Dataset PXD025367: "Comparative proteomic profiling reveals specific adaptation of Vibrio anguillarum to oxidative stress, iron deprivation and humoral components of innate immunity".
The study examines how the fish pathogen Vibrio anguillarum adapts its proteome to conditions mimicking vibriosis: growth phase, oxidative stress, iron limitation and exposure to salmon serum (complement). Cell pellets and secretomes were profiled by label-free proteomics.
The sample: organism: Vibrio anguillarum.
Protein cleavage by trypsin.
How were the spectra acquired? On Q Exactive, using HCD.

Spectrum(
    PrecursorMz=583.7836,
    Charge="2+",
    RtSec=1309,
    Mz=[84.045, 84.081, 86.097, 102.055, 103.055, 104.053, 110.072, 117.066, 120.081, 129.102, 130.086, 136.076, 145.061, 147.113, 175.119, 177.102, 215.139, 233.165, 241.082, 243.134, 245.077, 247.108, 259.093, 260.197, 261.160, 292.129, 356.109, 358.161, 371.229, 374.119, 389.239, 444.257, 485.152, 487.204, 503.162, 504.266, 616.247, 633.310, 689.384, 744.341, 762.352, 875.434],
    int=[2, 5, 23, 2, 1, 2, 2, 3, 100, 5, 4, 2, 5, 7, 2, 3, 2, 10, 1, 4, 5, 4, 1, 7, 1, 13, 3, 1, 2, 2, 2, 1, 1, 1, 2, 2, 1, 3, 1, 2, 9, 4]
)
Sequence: SGFIEEDELK - likely, 65%; else SGFLEEDELK - long shot, 35%
Neutral mass: 1165.553 Da
Peak labels, taking the likeliest candidate: y1 at 147.11, y2 at 260.20, y3 at 389.24, y4 at 504.27, y5 at 633.31, y6 at 762.35, y7 at 875.43, b2 at 145.06, b3 at 292.13, y1-18 at 129.10, y1-17 at 130.09, y3-18 at 371.23, y6-18 at 744.34, a2 at 117.07, int(IE-28) at 215.14, int(FI-28) at 233.17, int(EE-18) at 241.08, int(IE) at 243.13, int(ED) at 245.08, int(EE) at 259.09, int(FI) at 261.16, int(EED-18) at 356.11, int(DEL) at 358.16, int(EED) at 374.12, int(IEED) at 487.20, int(EEDE) at 503.16, imm E-18 at 84.05, imm K-17 at 84.08, imm L/I at 86.10, imm E at 102.06, imm F at 120.08